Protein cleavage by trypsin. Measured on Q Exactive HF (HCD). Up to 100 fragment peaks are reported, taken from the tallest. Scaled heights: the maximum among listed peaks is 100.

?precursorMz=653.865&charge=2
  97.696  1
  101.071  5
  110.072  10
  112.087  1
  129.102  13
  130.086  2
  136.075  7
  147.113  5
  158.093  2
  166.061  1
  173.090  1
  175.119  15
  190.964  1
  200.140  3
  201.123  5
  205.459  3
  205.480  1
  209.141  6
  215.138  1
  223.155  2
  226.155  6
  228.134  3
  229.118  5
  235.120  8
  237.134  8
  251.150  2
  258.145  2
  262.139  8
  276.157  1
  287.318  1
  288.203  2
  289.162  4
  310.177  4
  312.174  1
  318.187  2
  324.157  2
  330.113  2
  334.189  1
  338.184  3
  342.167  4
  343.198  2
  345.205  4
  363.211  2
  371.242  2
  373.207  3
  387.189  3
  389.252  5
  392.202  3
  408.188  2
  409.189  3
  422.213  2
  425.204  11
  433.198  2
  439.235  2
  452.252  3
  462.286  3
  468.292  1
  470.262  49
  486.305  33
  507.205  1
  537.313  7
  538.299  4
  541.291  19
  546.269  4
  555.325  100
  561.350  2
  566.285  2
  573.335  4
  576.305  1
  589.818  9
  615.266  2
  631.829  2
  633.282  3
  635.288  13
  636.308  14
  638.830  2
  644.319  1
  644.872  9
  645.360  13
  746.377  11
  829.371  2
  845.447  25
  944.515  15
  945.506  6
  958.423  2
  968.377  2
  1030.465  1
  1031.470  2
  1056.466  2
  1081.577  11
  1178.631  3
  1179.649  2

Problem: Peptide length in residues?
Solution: A total of 12 residues.

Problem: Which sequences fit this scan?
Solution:
1. KPHVVTVAGENR - high

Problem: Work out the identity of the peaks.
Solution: y8 (845.45), y10++ (541.29), y9 (944.52), y1 (175.12), y10 (1081.58), y7 (746.38), imm(H) (110.07), y11++ (589.82), b2 (226.16), y2 (289.16), b3-H2O (345.21), y5 (546.27), y11 (1178.63), internal-VAG (228.13), b4 (462.29), b3 (363.21), y1-NH3 (158.09), b5 (561.35), internal-PHV (334.19), imm(R-NH3) (112.09)

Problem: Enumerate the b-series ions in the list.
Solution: b2, b3, b4 and b5.

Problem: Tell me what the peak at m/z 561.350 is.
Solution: Ion: b5. m/z: 561.350. Corresponds to the first 5 residues (KPHVV), charge 1+.